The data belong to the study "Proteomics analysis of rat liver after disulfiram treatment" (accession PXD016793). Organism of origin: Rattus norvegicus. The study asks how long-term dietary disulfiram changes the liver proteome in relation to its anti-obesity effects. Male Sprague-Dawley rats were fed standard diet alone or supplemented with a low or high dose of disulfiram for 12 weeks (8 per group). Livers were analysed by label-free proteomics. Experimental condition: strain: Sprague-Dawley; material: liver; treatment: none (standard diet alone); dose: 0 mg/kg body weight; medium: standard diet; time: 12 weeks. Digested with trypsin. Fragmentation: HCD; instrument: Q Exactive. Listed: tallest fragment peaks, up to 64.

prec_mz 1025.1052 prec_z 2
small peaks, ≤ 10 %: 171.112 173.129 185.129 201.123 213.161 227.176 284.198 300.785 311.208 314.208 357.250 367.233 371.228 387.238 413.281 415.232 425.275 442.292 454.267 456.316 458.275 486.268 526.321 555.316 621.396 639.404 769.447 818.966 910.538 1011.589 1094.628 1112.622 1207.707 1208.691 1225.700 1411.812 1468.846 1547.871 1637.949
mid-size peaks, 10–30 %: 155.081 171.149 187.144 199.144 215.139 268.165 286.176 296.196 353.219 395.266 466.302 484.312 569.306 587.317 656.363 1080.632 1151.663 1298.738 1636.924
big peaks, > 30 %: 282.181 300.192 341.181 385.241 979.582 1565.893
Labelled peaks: 155.081 [PG internal] | 171.112 [GL internal] | 171.149 [a2] | 173.129 [VT-CO internal] | 185.129 [IA internal] | 187.144 [TI-CO internal] | 199.144 [b2] | 201.123 [VT internal] | 215.139 [TI internal] | 227.176 [LL internal] | 268.165 [PGL internal] | 282.181 [b3-H2O] | 286.176 [TIA internal] | 296.196 [VTI-H2O internal] | 300.192 [b3] | 314.208 [VTI internal] | 341.181 [y3] | 385.241 [VTIA internal] | 395.266 [b4-H2O] | 413.281 [b4] | 415.232 [PGLF internal] | 425.275 [TPLL internal] | 454.267 [y4] | 456.316 [a5] | 466.302 [b5-H2O] | 484.312 [b5] | 486.268 [PGLFA internal] | 526.321 [PLLTT internal] | 555.316 [y5] | 587.317 [PGLFAT internal] | 639.404 [PLLTTL internal] | 656.363 [y6] | 769.447 [y7] | 818.966 [y16²⁺] | 979.582 [y9] | 1080.632 [y10] | 1151.663 [y11] | 1298.738 [y12] | 1411.812 [y13] | 1468.846 [y14] | 1547.871 [y15-H2O] | 1565.893 [y15] | 1636.924 [y16]
Best hit: VVTIAPGLFATPLLTTLPD(-h2o)K
Match probability: 90%
Other candidates: n/a
Formula: C98H161N21O26 | Theoretical neutral mass: 2048.1922 Da | Backbone bonds with an ion: 15 of 19 | Protein: 3-hydroxyacyl-CoA dehydrogenase type-2 (Hsd17b10, O70351) | Taxon: Rattus norvegicus | Order not shown by the fragments: P12-L13, P18-K20